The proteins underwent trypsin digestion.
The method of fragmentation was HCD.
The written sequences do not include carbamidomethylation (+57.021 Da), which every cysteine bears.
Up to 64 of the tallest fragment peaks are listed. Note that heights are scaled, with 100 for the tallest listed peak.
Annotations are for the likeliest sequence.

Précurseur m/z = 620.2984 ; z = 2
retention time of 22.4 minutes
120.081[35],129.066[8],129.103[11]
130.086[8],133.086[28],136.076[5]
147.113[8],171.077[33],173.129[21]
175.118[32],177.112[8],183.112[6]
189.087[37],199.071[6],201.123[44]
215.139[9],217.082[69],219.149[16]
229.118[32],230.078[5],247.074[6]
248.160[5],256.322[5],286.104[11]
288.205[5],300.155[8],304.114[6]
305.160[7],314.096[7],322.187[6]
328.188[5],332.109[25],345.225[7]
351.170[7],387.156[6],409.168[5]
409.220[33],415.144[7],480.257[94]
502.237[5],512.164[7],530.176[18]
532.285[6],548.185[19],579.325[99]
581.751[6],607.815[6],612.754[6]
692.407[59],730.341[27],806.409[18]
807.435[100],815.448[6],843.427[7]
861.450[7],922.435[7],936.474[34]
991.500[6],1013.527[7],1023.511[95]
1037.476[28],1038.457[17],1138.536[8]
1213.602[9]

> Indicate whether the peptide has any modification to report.
Yes, this peptide has deamidation on Q4.

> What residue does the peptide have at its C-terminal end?
Arginine, written R.

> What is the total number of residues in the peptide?
It contains 11 residues.

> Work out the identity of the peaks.
120.08 → immonium F
175.12 → y1
189.09 → a2
199.07 → b2-H2O
201.12 → internal DL-CO
217.08 → b2
229.12 → internal DL
286.10 → b3-H2O
304.11 → b3
305.16 → y2-NH3
314.10 → internal DSQ[Deamidated]-H2O
322.19 → y2
328.19 → internal DLV
332.11 → internal DSQ[Deamidated]
409.22 → y3
415.14 → b4-H2O
480.26 → y4
530.18 → b5-H2O
548.19 → b5
579.33 → y5
692.41 → y6
807.44 → y7
936.47 → y8
1023.51 → y9
1138.54 → y10

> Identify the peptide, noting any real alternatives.
TDSQ[Deamidated]DLVASFR (confidence 0.99)

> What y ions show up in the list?
y1, y2, y3, y4, y5, y6, y7, y8, y9 and y10.

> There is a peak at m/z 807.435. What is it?
m/z 807.435, ion y7, the last 7 residues (DLVASFR), charge 1+.

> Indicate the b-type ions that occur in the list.
b2, b3 and b5.

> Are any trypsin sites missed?
It has none.